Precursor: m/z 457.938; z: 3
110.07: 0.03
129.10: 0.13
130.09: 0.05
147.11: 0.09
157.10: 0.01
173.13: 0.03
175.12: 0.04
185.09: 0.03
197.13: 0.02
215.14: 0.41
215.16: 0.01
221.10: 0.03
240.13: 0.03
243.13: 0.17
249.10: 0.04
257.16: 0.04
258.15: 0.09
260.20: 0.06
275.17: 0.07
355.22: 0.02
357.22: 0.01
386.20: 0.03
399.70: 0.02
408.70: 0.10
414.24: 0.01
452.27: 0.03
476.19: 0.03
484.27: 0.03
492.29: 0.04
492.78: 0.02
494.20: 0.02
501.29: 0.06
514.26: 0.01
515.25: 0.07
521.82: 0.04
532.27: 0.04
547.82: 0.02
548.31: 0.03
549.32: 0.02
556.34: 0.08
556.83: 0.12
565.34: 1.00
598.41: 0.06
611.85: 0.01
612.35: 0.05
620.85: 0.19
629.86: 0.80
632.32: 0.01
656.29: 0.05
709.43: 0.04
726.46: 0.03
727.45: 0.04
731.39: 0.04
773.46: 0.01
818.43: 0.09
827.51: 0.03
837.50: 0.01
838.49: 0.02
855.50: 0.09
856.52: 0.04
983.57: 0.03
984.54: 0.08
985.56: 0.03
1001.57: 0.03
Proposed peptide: LESIRLKQEQK
Confidence in the match: near certain, 99%
Other contenders: none
Mods: none | Monoisotopic mass: 1370.7882 Da | Bond coverage: 7 of 10 | Observed mass: 1370.792 Da
Matched peaks: y_1 +K at 147.11 | y_2 +Q at 275.17 | y_4 +QE at 532.27 | y_6 +LK at 773.46 | y_8++ +IR at 521.82 | y_9++ +S at 565.34 | y_10++ +E at 629.86 | b_2 +LE at 243.13 | b_9++ at 549.32 | y_1-H2O at 129.10 | y_1-NH3 at 130.09 | y_2-H2O at 257.16 | y_2-NH3 at 258.15 | y_3-H2O at 386.20 | y_4-H2O at 514.26 | y_9-H2O++ at 556.34 | y_9-NH3++ at 556.83 | y_10-H2O++ at 620.85 | a_2 at 215.14 | precursor-NH3+++ at 452.27 | internal SIR at 357.22

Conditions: Organism(s): Homo sapiens. Protein cleavage by trypsin. Fragmentation was done with HCD.